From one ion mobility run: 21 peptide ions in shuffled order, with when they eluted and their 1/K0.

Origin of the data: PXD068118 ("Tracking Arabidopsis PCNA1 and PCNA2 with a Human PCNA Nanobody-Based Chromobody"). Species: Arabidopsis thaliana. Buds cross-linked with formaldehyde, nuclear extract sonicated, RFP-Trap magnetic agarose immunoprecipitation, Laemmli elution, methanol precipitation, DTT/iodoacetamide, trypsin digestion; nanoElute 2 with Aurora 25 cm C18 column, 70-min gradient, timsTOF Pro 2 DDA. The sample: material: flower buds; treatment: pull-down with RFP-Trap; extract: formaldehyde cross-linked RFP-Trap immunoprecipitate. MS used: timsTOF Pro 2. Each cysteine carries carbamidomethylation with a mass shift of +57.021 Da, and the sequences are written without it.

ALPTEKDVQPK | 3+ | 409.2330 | 15.1 min | 0.754
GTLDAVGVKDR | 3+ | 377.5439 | 17.3 min | 0.769
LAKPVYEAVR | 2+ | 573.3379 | 19.0 min | 0.935
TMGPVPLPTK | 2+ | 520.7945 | 37.1 min | 0.833
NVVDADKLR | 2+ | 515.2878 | 16.0 min | 0.861
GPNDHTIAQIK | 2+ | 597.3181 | 15.7 min | 0.919
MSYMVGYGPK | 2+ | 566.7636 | 31.3 min | 0.885
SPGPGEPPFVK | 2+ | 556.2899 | 29.5 min | 0.847
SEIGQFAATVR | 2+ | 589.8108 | 36.2 min | 0.894
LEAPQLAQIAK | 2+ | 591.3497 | 43.7 min | 0.900
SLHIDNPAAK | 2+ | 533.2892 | 18.1 min | 0.867
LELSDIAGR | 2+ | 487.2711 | 28.9 min | 0.820
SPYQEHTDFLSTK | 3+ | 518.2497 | 25.8 min | 0.784
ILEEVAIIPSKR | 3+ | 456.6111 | 43.5 min | 0.797
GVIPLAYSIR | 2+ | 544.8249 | 56.1 min | 0.867
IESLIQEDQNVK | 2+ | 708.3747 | 30.2 min | 0.972
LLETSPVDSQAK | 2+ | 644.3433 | 21.4 min | 0.991
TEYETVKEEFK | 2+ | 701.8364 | 21.3 min | 0.996
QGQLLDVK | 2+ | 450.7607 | 25.3 min | 0.800
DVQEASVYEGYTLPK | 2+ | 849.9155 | 42.4 min | 1.050
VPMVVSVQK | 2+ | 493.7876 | 28.9 min | 0.831